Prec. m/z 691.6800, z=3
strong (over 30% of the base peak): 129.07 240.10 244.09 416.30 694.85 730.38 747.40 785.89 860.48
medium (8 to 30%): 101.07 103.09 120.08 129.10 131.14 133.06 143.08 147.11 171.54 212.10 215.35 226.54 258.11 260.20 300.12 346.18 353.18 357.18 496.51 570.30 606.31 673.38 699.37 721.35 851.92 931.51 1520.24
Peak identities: Q immonium (101.07) | internal-AG (129.07) | y(1)-18 (129.10) | y(1) (147.11) | b(2)-18 (240.10) | internal-DQ (244.09) | b(2) (258.11) | b(3)-18 (353.18) | internal-QLD (357.18) | y(3) (416.30) | y(13)^2 (694.85) | y(14)^2 (730.38) | y(6) (747.40) | y(15)-17^2 (785.89) | y(16)^2 (851.92) | y(7) (860.48) | y(8) (931.51)
Proposed peptide: EQLDQAGSANQALSEDIRK
How sure: 99%
PTMs: none | Chemical formula: C84H141N27O34 | Monoisotopic mass: 2072.0134 Da | Mass error: +2.3 ppm | Cleavages seen: 9 of 18 | Source protein: Rootletin (CROCC, Q5TZA2) | Residues: 241-259 | Taxon: Homo sapiens | Neutral mass: 2072.018 Da | Stretches of unproven order: E1-Q2, D4-Q5, G7-Q11, S14-D16, I17-R18

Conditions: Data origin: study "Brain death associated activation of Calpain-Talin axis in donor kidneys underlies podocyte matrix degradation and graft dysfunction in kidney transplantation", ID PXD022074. Sample source (organism): Homo sapiens. Sample details: run type: fraction series; material: kidney cortex biopsy, pooled; fraction: gel slice 05. Digestion protease: trypsin. Which instrument? Q Exactive HF.